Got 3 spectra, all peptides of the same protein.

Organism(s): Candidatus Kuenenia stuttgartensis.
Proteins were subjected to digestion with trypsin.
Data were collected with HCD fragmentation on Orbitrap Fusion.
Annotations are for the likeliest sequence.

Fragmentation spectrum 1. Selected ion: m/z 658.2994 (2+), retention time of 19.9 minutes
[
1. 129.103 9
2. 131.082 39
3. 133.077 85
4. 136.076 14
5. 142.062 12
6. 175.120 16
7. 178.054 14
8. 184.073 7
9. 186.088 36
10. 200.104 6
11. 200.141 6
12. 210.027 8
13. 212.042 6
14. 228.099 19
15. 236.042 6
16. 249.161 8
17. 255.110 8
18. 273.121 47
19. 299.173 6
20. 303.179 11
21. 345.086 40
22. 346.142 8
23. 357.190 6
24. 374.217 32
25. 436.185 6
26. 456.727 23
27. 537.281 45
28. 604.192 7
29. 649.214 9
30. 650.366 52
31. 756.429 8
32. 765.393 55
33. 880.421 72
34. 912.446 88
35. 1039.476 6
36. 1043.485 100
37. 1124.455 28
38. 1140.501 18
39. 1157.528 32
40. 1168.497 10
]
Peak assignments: a1 131.082, Y immonium 136.076, y1 175.120, internal-AQ 200.104, b2-H2O 255.110, b2 273.121, y2 303.179, y3-NH3 357.190, y3 374.217, b3 436.185, y4 537.281, b5-NH3 649.214, y5 650.366, y6 765.393, y7 880.421, y8 1043.485, b9-NH3 1124.455, y9-NH3 1140.501, y9 1157.528
Peptide call: [Carbamidomethyl]-TNYDDLYAQR
Confidence: 0.85
Alternative assignments: none of these (prob. 0.15)

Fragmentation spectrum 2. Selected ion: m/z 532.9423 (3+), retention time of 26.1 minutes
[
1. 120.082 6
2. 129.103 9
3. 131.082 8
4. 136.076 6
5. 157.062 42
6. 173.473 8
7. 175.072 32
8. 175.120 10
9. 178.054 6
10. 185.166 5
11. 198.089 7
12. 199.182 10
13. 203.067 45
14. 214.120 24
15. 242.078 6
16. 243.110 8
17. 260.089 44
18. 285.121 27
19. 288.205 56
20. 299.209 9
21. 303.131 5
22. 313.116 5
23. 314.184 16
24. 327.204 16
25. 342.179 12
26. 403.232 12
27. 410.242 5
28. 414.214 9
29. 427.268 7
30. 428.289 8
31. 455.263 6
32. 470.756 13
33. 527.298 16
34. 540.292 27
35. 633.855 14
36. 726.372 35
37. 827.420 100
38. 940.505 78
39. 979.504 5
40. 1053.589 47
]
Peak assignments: a2 175.072, y1 175.120, b2 203.067, internal-GGV 214.120, b3-H2O 242.078, internal-GAGG 243.110, b3 260.089, y2 288.205, b4-H2O 313.116, internal-GGVI 327.204, y3 403.232, y6++ 414.214, y7++ 470.756, y8++ 527.298, y4 540.292, y11++ 633.855, y5 726.372, y6 827.420, y7 940.505, y8 1053.589
Peptide call: SDGAGGVIITWHDLR
Confidence: 0.99

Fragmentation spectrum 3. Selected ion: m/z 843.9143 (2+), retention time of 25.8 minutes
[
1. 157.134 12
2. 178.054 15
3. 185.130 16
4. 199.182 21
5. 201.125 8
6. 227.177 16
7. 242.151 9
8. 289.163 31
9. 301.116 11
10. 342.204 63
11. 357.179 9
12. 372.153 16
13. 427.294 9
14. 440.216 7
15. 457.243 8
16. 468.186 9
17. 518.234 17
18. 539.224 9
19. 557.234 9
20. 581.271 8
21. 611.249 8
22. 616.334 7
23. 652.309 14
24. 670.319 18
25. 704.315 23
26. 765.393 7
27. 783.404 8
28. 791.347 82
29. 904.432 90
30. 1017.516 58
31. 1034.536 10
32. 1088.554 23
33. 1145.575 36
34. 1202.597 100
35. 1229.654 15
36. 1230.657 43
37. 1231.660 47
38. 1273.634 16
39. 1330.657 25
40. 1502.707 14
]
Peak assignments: a2 157.134, b2 185.130, internal-IL-CO 199.182, internal-LS 201.125, internal-IL 227.177, b3 242.151, y2 289.163, internal-AGDG 301.116, b4 357.179, y4 518.234, b8-H2O 581.271, b9-H2O 652.309, b9 670.319, y5 704.315, b10-H2O 765.393, b10 783.404, y6 791.347, y7 904.432, y8 1017.516, y9 1088.554, y10 1145.575, y11 1202.597, y12 1273.634, y13 1330.657, y15 1502.707
Peptide call: IAGDGAGGAILSWNDNR
Confidence: 0.99

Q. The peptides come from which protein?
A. Exported protein (KsCSTR_01660, Q1PUX8, Kuenenia stuttgartiensis).

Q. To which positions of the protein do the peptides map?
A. SDGAGGVIITWHDLR (111-125), TNYDDLYAQR (182-191), IAGDGAGGAILSWNDNR (381-397).

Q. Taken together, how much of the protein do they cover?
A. A total of 42 of 474 residues (9%).